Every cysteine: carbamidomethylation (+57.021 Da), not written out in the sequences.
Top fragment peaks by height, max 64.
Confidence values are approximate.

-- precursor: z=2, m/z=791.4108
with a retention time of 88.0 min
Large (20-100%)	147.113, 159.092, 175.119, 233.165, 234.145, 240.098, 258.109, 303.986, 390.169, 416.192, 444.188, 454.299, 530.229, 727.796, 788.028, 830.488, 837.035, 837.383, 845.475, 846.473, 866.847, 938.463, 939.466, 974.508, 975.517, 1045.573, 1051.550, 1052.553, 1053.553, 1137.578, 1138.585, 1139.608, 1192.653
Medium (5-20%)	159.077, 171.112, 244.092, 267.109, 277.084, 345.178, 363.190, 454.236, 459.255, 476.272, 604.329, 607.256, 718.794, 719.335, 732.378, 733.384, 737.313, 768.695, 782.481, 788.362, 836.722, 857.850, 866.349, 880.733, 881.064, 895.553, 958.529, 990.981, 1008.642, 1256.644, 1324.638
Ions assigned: y1 (175.119), y7 (830.488), y8 (958.529), y9 (1045.573), y10 (1192.653), b2 (277.084), b3 (390.169)
Match: M(ox)ELFSQPFIQAVR
Probability correct: 90%
Share of listed intensity explained: 10%
Bond coverage: 6 of 12
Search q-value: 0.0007
From protein: Cancer-related nucleoside-triphosphatase homolog (NTPCR, Q1LZ78)
Residues: 118-130
Precursor neutral mass: 1580.807 Da
Order not fixed by the main ion series: M1-E2, P7-V12

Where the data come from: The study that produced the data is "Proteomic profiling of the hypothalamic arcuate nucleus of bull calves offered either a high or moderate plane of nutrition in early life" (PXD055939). The sample is from Bos taurus. The study asks how a high versus moderate plane of nutrition from 2 to 12 weeks of age affects the proteome of the hypothalamic arcuate nucleus in dairy bull calves, in the context of earlier reproductive development. Arcuate nucleus tissue was collected at 12 weeks of age from calves in both diet groups and analysed by label-free proteomics, alongside miRNA and mRNA sequencing. Tissue homogenised with beads, protein extracted and digested with the PreOmics iST kit; peptides in 3% acetonitrile/0.1% formic acid analysed by label-free nanoLC-MS/MS on an M-Class UPLC coupled to a Q Exactive HF-X; MaxQuant/Andromeda search. Sample details: material: hypothalamic arcuate nucleus. Digestion enzyme: trypsin. Tandem mass spectra were obtained by HCD.